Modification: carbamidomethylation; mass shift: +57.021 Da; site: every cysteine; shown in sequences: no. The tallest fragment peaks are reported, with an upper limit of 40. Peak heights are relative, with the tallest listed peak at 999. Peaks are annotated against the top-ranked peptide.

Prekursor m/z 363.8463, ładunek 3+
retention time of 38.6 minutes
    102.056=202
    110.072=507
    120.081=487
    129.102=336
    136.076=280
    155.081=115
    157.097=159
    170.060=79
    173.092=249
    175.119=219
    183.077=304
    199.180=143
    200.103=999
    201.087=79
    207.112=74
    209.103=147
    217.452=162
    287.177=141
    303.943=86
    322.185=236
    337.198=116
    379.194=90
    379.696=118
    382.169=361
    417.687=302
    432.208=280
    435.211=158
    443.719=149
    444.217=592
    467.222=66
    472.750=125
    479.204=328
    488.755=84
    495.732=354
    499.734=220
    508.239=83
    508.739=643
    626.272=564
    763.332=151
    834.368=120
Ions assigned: 175.119 -> y1+ +R, 479.204 -> y4+ +GSC, 626.272 -> y5+ +F, 763.332 -> y6+ +H, 382.169 -> y6++, 834.368 -> y7+ +A, 417.687 -> y7++, 467.222 -> y8++ +V, 495.732 -> y9++ +G, 157.097 -> b2+ +VG, 129.102 -> a2+, 110.072 -> H immonium, 120.081 -> F immonium
Interpretation: VGVAHFGSCR
Match confidence: secure
Not ruled out: none
Modifications: only the fixed ones | Formula: C46H72N16O13S | Error: -1.4 ppm | Share of listed intensity explained: 40% | Backbone bonds with an ion: 7 of 9 | Taxon: Mus musculus | Stretches of unproven order: G7-C9

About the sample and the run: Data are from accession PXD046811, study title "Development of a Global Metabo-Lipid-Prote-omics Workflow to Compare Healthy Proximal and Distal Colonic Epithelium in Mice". Biological source: Mus musculus. Sample conditions: genotype: wild type; health: healthy. The peptides come from proteins digested with trypsin. The fragmentation method was HCD, and the measurements were made on Q Exactive HF-X.